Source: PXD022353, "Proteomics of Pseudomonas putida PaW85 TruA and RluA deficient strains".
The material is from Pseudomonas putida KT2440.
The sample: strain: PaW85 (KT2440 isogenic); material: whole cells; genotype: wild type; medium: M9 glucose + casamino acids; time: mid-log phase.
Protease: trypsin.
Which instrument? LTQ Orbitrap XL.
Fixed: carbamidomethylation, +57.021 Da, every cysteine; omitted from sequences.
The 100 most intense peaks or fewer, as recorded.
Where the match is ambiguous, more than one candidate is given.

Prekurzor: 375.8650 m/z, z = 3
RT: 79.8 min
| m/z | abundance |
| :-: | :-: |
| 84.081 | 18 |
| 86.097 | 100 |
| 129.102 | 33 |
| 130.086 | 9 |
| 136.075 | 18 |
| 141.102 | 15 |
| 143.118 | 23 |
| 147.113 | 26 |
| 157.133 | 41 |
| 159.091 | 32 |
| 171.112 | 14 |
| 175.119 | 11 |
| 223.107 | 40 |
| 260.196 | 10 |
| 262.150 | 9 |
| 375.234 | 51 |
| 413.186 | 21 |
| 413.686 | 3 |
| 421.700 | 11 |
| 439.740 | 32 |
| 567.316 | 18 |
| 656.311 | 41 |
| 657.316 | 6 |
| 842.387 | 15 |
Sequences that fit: {"VALWSEQHR": "high"}
Modified residues: none
Mass error: +0.4 ppm
Intensity explained: 46%
Backbone bonds with an ion: 4 of 8
Precursor neutral mass: 1124.573 Da
Fragment assignments:
y1: 175.12
y5: 656.31
y6: 842.39
y6++: 421.70
b2: 171.11
y6-NH3++: 413.19
a2: 143.12
immonium L/I: 86.10
immonium W: 159.09
y6-NH3++ M+1: 413.69
y5 M+1: 657.32